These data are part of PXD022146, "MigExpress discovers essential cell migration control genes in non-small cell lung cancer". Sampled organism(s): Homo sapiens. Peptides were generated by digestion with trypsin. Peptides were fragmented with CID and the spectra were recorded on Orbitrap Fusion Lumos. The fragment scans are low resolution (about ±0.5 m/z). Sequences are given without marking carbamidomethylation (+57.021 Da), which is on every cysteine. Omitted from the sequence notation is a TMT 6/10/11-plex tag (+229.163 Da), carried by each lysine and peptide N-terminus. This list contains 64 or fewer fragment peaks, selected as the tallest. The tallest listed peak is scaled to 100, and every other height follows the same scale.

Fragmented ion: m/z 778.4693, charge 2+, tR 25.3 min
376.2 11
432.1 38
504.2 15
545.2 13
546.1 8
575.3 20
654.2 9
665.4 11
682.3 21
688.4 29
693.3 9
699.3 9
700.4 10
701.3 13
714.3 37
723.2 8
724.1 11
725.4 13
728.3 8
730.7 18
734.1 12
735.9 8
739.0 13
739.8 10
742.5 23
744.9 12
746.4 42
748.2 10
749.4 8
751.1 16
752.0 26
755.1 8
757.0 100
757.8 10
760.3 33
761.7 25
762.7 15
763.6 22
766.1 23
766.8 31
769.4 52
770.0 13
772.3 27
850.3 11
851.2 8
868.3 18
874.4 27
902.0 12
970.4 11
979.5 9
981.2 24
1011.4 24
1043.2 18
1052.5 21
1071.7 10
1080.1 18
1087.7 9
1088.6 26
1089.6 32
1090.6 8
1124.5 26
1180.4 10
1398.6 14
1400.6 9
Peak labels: 376.2 [y1+] | 504.2 [y2+] | 575.3 [y3+] | 688.4 [y4+] | 874.4 [y6+] | 1011.4 [y7+] | 432.1 [b2+] | 545.2 [b3+] | 682.3 [b4+] | 868.3 [b6+] | 1052.5 [b8+] | 769.4 [precursor-H2O++]
Top candidate: SDLHSVLAQK - 0.99
Precursor error: +6.8 ppm | Intensity explained: 24% | Bond coverage: 7 of 9 | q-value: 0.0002 | Protein: Autophagy-related protein 16-1 (ATG16L1, Q676U5) | Position in protein: 46-55 | Organism: Homo sapiens | Order not fixed by the main ion series: S1-D2, S5-V6